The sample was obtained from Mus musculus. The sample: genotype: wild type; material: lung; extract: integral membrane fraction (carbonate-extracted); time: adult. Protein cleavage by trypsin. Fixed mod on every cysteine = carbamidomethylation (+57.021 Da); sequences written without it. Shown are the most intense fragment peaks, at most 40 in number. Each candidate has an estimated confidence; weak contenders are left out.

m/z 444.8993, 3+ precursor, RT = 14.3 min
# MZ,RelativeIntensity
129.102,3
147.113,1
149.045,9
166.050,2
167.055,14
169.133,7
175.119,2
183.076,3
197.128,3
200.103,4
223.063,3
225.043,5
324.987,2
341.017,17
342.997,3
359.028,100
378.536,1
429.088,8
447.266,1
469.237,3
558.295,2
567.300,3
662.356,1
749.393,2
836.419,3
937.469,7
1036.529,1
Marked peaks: y1 at 175.119, b2-NH3 at 183.076, b2 at 200.103, y11³⁺ at 378.536, y4 at 447.266, y9²⁺ at 469.237, y5-NH3 at 558.295, y11²⁺ at 567.300, y6 at 662.356, y7 at 749.393, y8 at 836.419, y9 at 937.469, y10 at 1036.529
First choice: AQPVTSSSQSGKR, near certain, 99%
Modified residues: none | Calculated monoisotopic mass: 1331.6793 Da | Error: -2.5 ppm | Intensity explained: 16% | Backbone bonds with an ion: 8 of 12 | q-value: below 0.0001 | Protein: GTPase IMAP family member 8 (Gimap8, Q75N62) | Protein's organism: Mus musculus | Residues the ladder does not order: A1-Q2, S8-Q9, S10-K12